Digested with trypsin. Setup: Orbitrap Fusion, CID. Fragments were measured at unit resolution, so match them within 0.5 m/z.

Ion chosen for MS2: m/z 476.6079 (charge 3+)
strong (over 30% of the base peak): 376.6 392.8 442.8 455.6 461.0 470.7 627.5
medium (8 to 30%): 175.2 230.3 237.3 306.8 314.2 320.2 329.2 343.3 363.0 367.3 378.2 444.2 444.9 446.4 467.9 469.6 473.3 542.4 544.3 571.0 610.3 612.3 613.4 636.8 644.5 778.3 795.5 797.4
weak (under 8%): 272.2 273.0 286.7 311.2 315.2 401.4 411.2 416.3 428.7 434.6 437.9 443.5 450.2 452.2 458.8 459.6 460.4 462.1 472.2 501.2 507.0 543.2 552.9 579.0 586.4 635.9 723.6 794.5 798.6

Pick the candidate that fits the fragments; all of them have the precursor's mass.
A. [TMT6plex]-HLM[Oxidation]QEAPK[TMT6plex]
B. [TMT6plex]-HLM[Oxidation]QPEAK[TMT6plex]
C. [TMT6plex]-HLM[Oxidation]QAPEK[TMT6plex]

(A)
Looking at matched b and y ions, we get 11 for A, 6 for B and 7 for C.

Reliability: 0.99
Peaks accounted for: {"237.3": "y2++", "314.2": "b3++", "367.3": "b1+", "376.6": "y1+", "378.2": "b4++", "401.4": "y5++", "442.8": "b5++", "470.7": "p-H2O+++", "473.3": "y2+", "544.3": "y3+", "627.5": "b3+"}